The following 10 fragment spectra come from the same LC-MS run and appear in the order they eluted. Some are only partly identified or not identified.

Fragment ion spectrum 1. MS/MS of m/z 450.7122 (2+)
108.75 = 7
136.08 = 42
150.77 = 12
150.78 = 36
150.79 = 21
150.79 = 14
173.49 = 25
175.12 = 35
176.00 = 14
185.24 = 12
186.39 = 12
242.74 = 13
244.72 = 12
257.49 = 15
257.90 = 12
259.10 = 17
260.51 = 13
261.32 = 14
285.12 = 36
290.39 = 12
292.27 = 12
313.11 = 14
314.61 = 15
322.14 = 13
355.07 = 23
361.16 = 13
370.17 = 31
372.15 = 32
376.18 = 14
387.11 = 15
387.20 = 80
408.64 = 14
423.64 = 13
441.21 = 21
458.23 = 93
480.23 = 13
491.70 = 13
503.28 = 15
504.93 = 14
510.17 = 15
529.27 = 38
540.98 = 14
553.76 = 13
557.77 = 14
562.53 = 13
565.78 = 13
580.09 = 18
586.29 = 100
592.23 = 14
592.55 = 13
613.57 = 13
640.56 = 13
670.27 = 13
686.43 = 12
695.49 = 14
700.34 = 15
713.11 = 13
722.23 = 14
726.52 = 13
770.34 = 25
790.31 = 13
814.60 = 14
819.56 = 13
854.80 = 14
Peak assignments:
175.12 y1 +R
387.20 y3 +PD
458.23 y4 +A
529.27 y5 +A
586.29 y6 +G
700.34 y7 +N
372.15 b4
370.17 y3-NH3
441.21 y4-NH3
770.34 y8-NH3
259.10 int(SNG)
First choice: [Acetyl]-ASNGAAPDR
Confidence in the match: secure
Lower-ranked matches: -
PTMs: acetylation on the N-terminus | Precursor mass error: +0.2 ppm | Order taken from the database: A1-S2, P7-D8

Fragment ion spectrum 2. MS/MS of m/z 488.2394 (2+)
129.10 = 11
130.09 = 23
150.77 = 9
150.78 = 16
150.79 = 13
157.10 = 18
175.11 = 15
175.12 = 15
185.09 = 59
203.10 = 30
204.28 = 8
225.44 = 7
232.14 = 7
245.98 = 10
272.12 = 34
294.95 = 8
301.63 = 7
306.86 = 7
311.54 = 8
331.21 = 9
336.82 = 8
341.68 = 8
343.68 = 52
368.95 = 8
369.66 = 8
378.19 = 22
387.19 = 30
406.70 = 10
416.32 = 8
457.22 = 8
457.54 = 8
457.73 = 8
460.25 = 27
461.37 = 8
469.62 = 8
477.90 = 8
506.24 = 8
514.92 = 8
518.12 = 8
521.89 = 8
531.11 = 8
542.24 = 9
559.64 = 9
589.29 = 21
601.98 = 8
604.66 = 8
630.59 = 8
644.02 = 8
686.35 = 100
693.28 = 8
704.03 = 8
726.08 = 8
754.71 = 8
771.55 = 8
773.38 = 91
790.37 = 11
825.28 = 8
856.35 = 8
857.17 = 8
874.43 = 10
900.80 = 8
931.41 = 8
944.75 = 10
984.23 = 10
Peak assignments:
175.12 y1 +R
232.14 y2 +G
331.21 y3 +V
460.25 y4 +E
589.29 y5 +E
686.35 y6 +P
343.68 y6^2
773.38 y7 +S
874.43 y8 +T
203.10 b2 +TT
378.19 y7-H2O^2
185.09 b2-H2O
272.12 b3-H2O
175.11 a2
129.10 int(VG-CO)
157.10 int(VG)
First choice: TTSPEEVGR
Confidence in the match: secure
Lower-ranked matches: -
PTMs: none | Precursor mass error: -2.7 ppm | From protein: Aminoglycoside phosphotransferase domain-containing protein (CHLRE_07g334350v5, A0A2K3DK39) | Position in protein: 156-164 | Order taken from the database: none

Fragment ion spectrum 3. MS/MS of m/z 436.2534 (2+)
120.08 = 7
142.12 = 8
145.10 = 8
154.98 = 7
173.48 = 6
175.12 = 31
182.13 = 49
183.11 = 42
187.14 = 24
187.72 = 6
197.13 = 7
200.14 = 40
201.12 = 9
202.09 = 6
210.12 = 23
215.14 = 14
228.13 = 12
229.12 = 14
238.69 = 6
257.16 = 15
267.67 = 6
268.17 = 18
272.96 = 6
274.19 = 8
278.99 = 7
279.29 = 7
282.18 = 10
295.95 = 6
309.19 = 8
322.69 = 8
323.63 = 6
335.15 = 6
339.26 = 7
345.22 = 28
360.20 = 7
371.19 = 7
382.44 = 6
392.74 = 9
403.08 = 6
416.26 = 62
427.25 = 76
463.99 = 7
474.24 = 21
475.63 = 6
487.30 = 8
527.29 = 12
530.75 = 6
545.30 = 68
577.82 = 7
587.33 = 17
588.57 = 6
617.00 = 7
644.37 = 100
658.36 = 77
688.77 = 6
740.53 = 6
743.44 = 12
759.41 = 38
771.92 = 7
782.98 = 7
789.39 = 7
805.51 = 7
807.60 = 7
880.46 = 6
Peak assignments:
175.12 y1 +R
274.19 y2 +V
345.22 y3 +A
416.26 y4 +A
545.30 y5 +E
644.37 y6 +V
322.69 y6^2
743.44 y7 +V
228.13 b2 +QV
257.16 y2-NH3
527.29 y5-H2O
210.12 b2-H2O
309.19 b3-H2O
200.14 a2
427.25 prec-H2O^2
201.12 int(VE-CO)
229.12 int(VE)
371.19 int(VEAA)
First choice: QVVEAAVR
Confidence in the match: secure
Lower-ranked matches: -
PTMs: none | Precursor mass error: -0.1 ppm | Order taken from the database: none

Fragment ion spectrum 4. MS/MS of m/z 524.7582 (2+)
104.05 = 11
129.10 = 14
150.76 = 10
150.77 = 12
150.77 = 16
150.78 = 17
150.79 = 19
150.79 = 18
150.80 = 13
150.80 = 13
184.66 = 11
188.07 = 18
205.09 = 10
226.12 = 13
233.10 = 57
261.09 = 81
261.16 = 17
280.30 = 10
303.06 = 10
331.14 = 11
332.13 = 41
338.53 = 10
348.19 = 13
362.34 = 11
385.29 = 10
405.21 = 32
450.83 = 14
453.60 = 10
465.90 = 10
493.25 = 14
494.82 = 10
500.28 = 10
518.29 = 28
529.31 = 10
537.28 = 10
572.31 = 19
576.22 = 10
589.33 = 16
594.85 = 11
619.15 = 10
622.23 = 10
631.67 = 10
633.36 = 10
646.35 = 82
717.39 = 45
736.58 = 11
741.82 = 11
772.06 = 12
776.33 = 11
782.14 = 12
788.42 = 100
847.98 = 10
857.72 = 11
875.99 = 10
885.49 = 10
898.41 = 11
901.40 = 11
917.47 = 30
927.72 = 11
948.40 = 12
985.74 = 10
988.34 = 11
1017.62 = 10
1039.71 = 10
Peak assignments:
261.16 y2 +NK
348.19 y3 +S
405.21 y4 +G
518.29 y5 +L
589.33 y6 +A
646.35 y7 +G
717.39 y8 +A
788.42 y9 +A
917.47 y10 +E
261.09 b2 +ME
332.13 b3 +A
129.10 y1-H2O
500.28 y5-H2O
233.10 a2
104.05 immonium M
First choice: MEAAGALGSNK
Confidence in the match: secure
Lower-ranked matches: -
PTMs: none | Precursor mass error: -0.0 ppm | From protein: Uncharacterized protein (CHLRE_03g204500v5, A0A2K3DZ68) | Position in protein: 647-657 | Order taken from the database: N10-K11

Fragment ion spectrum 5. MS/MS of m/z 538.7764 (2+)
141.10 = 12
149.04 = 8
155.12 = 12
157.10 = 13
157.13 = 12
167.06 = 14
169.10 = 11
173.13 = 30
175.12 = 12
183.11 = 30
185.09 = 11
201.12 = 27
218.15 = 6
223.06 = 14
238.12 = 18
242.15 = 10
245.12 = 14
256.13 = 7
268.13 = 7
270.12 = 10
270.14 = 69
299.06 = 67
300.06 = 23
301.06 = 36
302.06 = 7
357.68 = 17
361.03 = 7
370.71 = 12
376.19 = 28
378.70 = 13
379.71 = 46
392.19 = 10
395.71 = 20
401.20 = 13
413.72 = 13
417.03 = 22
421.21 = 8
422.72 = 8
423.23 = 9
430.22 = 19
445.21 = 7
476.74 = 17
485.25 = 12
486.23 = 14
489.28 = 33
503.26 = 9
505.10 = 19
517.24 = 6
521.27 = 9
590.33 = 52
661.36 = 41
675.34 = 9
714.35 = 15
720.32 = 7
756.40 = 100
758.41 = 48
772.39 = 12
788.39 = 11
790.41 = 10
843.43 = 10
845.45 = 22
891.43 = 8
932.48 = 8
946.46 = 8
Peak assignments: none made
First choice: unknown

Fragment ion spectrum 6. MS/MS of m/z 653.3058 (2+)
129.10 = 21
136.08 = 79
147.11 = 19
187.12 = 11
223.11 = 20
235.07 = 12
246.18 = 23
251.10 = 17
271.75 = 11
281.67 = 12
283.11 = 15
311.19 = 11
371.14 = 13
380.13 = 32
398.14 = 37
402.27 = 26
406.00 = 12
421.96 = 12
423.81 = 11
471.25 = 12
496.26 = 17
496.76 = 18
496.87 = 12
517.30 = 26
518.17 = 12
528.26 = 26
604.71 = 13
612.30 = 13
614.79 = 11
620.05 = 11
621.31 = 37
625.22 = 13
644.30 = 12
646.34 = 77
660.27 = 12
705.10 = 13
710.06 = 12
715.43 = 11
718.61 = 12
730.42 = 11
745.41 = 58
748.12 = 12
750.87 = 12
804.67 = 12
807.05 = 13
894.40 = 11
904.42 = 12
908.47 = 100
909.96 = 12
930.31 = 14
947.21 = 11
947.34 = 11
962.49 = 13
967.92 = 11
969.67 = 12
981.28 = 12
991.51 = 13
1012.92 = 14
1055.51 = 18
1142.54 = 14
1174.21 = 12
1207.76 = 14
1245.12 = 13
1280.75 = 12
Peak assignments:
147.11 y1 +K
246.18 y2 +V
402.27 y4 +GV
517.30 y5 +D
646.34 y6 +E
745.41 y7 +V
908.47 y8 +Y
1055.51 y9 +M[Oxidation]
528.26 y9^2
1142.54 y10 +S
251.10 b2 +YS
398.14 b3 +M[Oxidation]
660.27 b5 +YV
129.10 y1-H2O
991.51 y9-CH4SO
496.26 y9-CH4SO^2
380.13 b3-H2O
223.11 a2
621.31 prec-CH4SO^2
644.30 prec-H2O^2
235.07 int(SM[Oxidation])
136.08 immonium Y
496.76 y9-CH4SO^2+i
First choice: YSM[Oxidation]YVEDGVVK
Confidence in the match: secure
Lower-ranked matches: -
PTMs: oxidation on M3 | Precursor mass error: +0.9 ppm | From protein: Glutaredoxin-dependent peroxiredoxin (CHLRE_01g014350v5, A8HPG8) | Position in protein: 161-171 | Order taken from the database: G8-V9

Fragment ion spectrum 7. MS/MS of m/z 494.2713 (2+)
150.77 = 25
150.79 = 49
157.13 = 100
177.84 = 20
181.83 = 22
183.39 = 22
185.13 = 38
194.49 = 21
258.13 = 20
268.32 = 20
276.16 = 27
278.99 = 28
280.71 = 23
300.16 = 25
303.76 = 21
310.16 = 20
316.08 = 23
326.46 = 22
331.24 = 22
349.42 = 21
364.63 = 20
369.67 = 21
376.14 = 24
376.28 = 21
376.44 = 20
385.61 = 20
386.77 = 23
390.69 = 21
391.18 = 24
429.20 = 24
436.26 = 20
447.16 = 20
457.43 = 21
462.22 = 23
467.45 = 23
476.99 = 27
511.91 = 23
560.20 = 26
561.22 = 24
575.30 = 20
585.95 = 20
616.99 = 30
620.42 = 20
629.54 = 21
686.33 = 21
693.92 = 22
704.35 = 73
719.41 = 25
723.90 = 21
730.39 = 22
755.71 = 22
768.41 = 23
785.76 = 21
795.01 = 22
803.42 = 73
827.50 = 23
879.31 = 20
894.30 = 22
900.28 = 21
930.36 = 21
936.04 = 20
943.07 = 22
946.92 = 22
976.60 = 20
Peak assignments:
276.16 y2 +EK
391.18 y3 +D
462.22 y4 +A
575.30 y5 +L
704.35 y6 +E
803.42 y7 +V
185.13 b2 +AL
686.33 y6-H2O
157.13 a2
300.16 int(LAD)
429.20 int(ELAD)
First choice: ALVELADEK
Confidence in the match: secure
Lower-ranked matches: -
PTMs: none | Precursor mass error: -0.4 ppm | From protein: ATP synthase delta chain, chloroplastic (ATPD, Q42687) | Position in protein: 45-53 | Order taken from the database: A1-L2, E8-K9

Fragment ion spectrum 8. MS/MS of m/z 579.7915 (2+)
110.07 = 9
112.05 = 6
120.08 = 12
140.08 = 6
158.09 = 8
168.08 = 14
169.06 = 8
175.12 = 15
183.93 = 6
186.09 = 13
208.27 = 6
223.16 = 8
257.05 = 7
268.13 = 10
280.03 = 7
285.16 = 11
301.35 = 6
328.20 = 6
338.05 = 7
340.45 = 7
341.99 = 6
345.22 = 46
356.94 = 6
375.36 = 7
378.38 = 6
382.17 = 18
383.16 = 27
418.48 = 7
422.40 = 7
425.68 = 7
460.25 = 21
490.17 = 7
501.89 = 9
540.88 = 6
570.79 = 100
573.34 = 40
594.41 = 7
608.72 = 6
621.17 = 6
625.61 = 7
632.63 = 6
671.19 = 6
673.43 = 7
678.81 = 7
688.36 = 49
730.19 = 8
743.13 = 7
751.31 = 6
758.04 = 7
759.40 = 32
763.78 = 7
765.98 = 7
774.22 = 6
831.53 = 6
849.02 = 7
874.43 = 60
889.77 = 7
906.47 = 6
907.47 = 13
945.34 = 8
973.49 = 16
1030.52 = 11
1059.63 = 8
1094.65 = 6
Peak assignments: none made
First choice: no confident match

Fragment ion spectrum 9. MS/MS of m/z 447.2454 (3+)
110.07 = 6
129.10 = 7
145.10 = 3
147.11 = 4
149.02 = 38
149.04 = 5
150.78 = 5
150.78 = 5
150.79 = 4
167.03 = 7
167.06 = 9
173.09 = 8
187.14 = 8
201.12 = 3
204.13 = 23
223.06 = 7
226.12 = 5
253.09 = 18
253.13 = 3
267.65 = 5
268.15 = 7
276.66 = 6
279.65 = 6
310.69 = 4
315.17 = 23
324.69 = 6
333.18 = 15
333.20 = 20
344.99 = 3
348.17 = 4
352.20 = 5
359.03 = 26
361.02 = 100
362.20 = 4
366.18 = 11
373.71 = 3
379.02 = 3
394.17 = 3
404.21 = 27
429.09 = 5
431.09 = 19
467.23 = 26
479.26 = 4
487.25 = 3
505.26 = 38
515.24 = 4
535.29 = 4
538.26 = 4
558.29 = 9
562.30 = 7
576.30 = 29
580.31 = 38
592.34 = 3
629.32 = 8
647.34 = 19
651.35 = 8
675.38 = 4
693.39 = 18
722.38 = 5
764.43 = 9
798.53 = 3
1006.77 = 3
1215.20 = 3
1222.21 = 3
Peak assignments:
147.11 y1 +K
204.13 y2 +G
333.18 y3 +E
404.21 y4 +A
505.26 y5 +T
253.13 y5^2
576.30 y6 +A
647.34 y7 +A
352.20 b3 +TLH
467.23 b4 +D
580.31 b5 +L
693.39 b6 +L
764.43 b7 +A
129.10 y1-H2O
315.17 y3-H2O
487.25 y5-H2O
558.29 y6-H2O
279.65 y6-H2O^2
629.32 y7-H2O
562.30 b5-H2O
675.38 b6-H2O
373.71 b7-H2O^2
187.14 a2
145.10 int(AT-CO)
173.09 int(AT)
253.09 int(HD)
366.18 int(LHD)
479.26 int(LHDL)
110.07 immonium H
First choice: TLHDLLAATAEGK
Confidence in the match: secure
Lower-ranked matches: -
PTMs: none | Precursor mass error: +0.0 ppm | From protein: Elongation factor 3 (CHLRE_04g222700v5, A8ISZ1) | Position in protein: 352-364 | Order taken from the database: T1-H3

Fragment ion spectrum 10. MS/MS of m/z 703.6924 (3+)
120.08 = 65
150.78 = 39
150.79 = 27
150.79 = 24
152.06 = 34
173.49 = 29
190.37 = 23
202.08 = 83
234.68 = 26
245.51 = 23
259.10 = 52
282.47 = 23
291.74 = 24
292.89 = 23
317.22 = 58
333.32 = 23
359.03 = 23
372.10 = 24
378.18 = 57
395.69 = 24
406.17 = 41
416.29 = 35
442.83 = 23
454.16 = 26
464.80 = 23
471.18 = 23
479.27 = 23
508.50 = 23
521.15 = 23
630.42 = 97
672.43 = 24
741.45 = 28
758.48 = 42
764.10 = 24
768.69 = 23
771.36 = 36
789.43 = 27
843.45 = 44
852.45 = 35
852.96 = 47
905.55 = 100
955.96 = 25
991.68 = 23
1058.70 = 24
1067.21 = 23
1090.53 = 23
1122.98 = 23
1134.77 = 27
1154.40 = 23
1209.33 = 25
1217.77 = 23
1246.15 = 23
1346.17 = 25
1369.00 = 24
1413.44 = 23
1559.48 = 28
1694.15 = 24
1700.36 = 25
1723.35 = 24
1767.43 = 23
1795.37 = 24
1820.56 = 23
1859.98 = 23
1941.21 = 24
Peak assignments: none made
First choice: unidentified

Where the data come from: This one is from Chlamydomonas reinhardtii. Sample details: material: soluble secretome of mating gametes; extract: SDS-PAGE gel slice, tryptic digest. Proteins were proteolysed with trypsin. The measurements were made on Orbitrap Fusion.